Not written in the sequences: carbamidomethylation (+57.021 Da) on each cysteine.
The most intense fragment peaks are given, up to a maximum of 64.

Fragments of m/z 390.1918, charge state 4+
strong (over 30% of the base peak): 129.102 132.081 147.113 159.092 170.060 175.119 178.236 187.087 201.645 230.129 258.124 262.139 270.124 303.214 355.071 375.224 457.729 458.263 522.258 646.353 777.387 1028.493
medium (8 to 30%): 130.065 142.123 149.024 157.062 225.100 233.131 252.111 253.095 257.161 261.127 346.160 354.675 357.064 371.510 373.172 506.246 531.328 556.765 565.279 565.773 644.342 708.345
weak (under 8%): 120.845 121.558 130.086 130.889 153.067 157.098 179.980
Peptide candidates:
- EWLTNHMDEVKR, probability 99%
Mods: none
Cleavages seen: 9 of 11
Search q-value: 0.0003
Species: Trichoplusia ni
Observed mass: 1556.738 Da
Order not fixed by the main ion series: E1-L3
Ions assigned: y6 = 777.387 | y7²⁺ = 457.729 | y1 = 175.119 | y5 = 646.353 | W immonium = 159.092 | y2 = 303.214 | y3²⁺ = 201.645 | y8 = 1028.493 | y4-H2O²⁺ = 257.161 | y9-NH3²⁺ = 556.765 | y4 = 531.328 | y9²⁺ = 565.279

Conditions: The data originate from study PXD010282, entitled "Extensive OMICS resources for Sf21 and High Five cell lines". Species in the dataset: Spodoptera frugiperda and Trichoplusia ni. Sample conditions: strain: High Five; material: cells; extract: tryptic peptides, high pH reversed-phase prefractionated; method: MaxQuant Andromeda peak list, HCD FTMS. Protein cleavage by trypsin. Multiply charged fragments may be listed at their singly charged m/z, since the data were charge-deconvoluted.